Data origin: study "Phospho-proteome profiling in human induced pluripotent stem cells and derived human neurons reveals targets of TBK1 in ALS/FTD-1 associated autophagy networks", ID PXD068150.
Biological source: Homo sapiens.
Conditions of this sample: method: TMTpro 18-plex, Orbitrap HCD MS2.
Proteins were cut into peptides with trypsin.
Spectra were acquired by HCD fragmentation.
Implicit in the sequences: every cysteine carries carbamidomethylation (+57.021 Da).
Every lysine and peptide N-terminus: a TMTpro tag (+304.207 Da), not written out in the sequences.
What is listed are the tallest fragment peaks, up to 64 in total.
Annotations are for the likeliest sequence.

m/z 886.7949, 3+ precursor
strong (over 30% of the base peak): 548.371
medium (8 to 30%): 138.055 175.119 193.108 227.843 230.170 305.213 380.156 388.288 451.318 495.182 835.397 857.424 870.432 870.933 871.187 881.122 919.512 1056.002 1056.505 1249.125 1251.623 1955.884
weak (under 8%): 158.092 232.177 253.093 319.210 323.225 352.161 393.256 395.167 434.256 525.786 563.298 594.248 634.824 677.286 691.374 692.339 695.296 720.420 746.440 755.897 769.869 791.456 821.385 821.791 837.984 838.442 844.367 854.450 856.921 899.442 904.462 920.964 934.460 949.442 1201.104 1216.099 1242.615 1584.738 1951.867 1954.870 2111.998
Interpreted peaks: {"305.21": "cleaved tag", "434.26": "b1", "451.32": "y1", "548.37": "y2", "563.30": "b2", "691.37": "b6++", "692.34": "b3", "720.42": "y4", "755.90": "b7++", "791.46": "y5", "821.39": "b4", "870.43": "b10++", "881.12": "precursor-NH3+++", "919.51": "y7", "934.46": "b12++", "949.44": "b5", "1056.00": "b15++", "1056.51": "b15++ isotope"}
Putative peptide: EEEEQKEGGDGAAGDPK
Estimated confidence: 0.99
Lower-ranked matches: -
PTMs: only the fixed ones
Theoretical neutral mass: 2657.3602 Da
Intensity explained: 41%
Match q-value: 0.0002
From protein: 28 kDa heat- and acid-stable phosphoprotein (PDAP1, Q13442)
Species: Homo sapiens